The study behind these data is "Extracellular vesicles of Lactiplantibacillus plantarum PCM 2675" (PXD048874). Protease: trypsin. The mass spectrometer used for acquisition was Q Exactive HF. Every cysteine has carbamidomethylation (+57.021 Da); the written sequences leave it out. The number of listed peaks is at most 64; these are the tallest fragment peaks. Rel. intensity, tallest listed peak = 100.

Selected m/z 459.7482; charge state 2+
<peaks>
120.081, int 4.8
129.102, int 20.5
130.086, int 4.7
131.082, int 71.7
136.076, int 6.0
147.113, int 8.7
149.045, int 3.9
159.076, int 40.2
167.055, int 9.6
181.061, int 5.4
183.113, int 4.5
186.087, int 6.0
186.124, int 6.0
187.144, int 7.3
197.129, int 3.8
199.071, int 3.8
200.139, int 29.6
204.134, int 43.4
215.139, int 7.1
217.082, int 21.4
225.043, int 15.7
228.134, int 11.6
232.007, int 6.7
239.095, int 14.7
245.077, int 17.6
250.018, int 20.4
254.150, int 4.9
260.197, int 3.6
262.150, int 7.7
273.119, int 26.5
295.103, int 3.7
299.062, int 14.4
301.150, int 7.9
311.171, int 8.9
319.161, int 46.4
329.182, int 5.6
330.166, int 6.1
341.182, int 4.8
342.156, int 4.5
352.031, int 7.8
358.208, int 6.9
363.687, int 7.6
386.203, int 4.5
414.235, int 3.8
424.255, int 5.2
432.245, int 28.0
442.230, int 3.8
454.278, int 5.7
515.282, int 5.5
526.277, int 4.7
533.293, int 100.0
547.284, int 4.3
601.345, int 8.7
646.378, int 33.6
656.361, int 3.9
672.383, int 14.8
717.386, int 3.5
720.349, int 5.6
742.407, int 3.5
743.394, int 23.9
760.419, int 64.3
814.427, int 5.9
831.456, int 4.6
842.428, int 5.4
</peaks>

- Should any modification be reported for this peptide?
  Nope.

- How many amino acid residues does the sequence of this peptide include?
  Residue count: 9.

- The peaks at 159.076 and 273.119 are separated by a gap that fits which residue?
  Gap: 114.043 | Match: asparagine (N) | Residue mass: 114.043

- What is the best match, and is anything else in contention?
  - SANITIDGK, very high, 99%

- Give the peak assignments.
  147.113 y1, 204.134 y2, 319.161 y3, 432.245 y4, 533.293 y5, 646.378 y6, 760.419 y7, 831.456 y8, 159.076 b2, 273.119 b3, 386.203 b4, 129.102 y1-H2O, 130.086 y1-NH3, 186.124 y2-H2O, 301.150 y3-H2O, 414.235 y4-H2O, 515.282 y5-H2O, 742.407 y7-H2O, 743.394 y7-NH3, 814.427 y8-NH3, 131.082 a2, 358.208 a4, 186.087 AN internal, 187.144 IT-CO internal, 197.129 IT-H2O internal, 200.139 NI-CO internal, 215.139 IT internal, 228.134 NI internal, 311.171 NIT-H2O internal, 329.182 NIT internal, 330.166 TID internal